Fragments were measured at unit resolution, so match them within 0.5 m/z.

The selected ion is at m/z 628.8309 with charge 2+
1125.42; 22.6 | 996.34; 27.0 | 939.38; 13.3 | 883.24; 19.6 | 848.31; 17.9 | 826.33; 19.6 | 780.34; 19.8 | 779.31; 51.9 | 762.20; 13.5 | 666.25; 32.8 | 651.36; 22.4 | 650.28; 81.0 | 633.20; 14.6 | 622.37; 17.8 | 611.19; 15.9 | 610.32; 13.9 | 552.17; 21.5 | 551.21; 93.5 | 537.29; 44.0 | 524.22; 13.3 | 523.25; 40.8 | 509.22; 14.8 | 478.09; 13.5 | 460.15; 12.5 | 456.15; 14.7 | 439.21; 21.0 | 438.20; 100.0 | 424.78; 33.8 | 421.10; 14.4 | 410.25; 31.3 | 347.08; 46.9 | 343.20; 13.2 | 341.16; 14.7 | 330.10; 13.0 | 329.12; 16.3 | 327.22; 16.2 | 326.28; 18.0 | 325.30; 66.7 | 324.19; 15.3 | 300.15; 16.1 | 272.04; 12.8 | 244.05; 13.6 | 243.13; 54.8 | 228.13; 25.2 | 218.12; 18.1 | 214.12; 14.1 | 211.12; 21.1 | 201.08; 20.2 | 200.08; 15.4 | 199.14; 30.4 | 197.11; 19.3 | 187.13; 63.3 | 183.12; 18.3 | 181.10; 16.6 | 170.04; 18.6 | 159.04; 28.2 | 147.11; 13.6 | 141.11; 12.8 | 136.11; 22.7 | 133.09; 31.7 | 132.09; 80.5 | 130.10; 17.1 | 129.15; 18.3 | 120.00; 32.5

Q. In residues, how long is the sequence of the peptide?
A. 11 residues long.

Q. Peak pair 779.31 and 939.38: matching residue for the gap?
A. Between the peaks lies a gap of 160.07, matching cysteine (C) with carbamidomethylation, for which the residue mass is 160.03.

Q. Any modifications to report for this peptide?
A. Yes. Modification list: carbamidomethylation on C8.

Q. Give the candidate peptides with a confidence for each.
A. IPINIVEC[+57.0215]GEL
Confidence in the match: secure
Alternatives: none found

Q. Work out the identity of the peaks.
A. 132.09 is y1 | 478.09 is y4 | 211.12 is b2 | 324.19 is b3 | 438.20 is b4 | 551.21 is b5 | 650.28 is b6 | 779.31 is b7 | 939.38 is b8 | 996.34 is b9 | 1125.42 is b10 | 421.10 is b4-NH3 | 633.20 is b6-NH3 | 183.12 is a2 | 439.21 is b4 iso1 | 552.17 is b5 iso1 | 651.36 is b6 iso1 | 780.34 is b7 iso1

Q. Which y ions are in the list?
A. y1 and y4.

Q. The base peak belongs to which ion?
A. What appears at m/z 438.20 is b4, namely the first 4 residues (IPIN), charge 1+.

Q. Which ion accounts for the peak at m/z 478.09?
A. Ion y4 is the peak at m/z 478.09: the last 4 residues (CGEL), charge 1+.

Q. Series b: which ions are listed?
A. b2, b3, b4, b5, b6, b7, b8, b9 and b10.